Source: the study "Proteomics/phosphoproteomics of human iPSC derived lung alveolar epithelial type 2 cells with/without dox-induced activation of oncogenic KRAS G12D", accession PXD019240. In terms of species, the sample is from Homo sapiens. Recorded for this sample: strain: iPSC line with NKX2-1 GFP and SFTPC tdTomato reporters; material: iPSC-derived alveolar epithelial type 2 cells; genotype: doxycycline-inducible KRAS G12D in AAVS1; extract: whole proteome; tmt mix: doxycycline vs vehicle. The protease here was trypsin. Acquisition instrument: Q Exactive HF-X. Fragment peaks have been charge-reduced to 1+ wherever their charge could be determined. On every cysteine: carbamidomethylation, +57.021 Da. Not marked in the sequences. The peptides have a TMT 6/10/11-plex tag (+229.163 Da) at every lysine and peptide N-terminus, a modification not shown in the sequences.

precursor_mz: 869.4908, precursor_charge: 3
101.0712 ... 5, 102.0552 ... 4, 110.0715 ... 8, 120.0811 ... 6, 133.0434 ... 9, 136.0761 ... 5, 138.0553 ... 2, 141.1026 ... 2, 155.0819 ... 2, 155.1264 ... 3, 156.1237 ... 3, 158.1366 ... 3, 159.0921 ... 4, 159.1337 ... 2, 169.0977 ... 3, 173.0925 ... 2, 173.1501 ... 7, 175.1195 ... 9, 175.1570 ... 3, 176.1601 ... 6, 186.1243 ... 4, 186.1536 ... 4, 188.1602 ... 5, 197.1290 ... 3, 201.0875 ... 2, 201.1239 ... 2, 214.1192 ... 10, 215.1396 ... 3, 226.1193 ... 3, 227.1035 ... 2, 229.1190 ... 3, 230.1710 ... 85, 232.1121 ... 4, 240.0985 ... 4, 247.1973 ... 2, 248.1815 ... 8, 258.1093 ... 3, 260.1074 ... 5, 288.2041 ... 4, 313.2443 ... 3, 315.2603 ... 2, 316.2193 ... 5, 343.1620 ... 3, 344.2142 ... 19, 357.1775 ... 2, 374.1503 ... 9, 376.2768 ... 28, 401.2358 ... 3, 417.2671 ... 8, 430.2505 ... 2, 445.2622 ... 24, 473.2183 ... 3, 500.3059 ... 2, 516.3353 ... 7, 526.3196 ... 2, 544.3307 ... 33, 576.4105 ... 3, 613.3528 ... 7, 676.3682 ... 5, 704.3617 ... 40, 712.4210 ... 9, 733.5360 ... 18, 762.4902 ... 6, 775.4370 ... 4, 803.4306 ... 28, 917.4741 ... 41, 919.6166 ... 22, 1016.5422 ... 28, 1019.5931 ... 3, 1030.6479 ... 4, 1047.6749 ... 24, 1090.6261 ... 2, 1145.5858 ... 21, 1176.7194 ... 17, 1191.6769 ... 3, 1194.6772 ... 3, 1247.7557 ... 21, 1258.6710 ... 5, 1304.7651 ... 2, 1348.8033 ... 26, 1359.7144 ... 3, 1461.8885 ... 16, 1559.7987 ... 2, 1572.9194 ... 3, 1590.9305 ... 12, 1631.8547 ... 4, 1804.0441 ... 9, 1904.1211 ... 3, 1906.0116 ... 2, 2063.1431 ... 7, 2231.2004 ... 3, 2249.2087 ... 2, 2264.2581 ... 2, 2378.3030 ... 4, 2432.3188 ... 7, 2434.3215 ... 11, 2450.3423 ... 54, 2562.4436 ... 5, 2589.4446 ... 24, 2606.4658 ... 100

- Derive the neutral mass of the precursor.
  Subtract 1.00728 from the m/z and multiply the result by 3: 2605.451 Da.

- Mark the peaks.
  376.2768 [y1 +K] | 733.5360 [y2 +K] | 919.6166 [y3 +W] | 1047.6749 [y4 +Q] | 1176.7194 [y5 +E] | 1247.7557 [y6 +A] | 1348.8033 [y7 +T] | 1461.8885 [y8 +L] | 1590.9305 [y9 +E] | 1804.0441 [y11 +NV] | 2063.1431 [y13 +CV] | 344.2142 [b1 +N] | 445.2622 [b2 +T] | 544.3307 [b3 +V] | 704.3617 [b4 +C] | 803.4306 [b5 +V] | 917.4741 [b6 +N] | 1016.5422 [b7 +V] | 1145.5858 [b8 +E] | 1258.6710 [b9 +L] | 1359.7144 [b10 +T] | 1559.7987 [b12 +AE] | 2231.2004 [b15 +QWK] | 1030.6479 [y4-NH3] | 1572.9194 [y9-H2O] | 526.3196 [b3-H2O] | 316.2193 [a1] | 417.2671 [a2] | 516.3353 [a3] | 676.3682 [a4] | 775.4370 [a5] | 2606.4658 [precursor] | 155.0819 [int. TA-H2O] | 173.0925 [int. TA] | 186.1243 [int. VN-CO] | 197.1290 [int. LT-H2O] | 201.0875 [int. AE] | 201.1239 [int. TV] | 214.1192 [int. VN] | 215.1396 [int. LT] | 229.1190 [int. VE] | 232.1121 [int. VC-CO] | 240.0985 [int. EQ-H2O] | 258.1093 [int. EQ] | 260.1074 [int. VC] | 343.1620 [int. NVE] | 374.1503 [int. CVN] | 473.2183 [int. VCVN] | 101.0712 [imm Q] | 102.0552 [imm E] | 133.0434 [imm C(cam)] | 159.0921 [imm W] | 230.1710 [intact tag]

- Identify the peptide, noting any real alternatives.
  NTVCVNVELTAEQWKK - near certain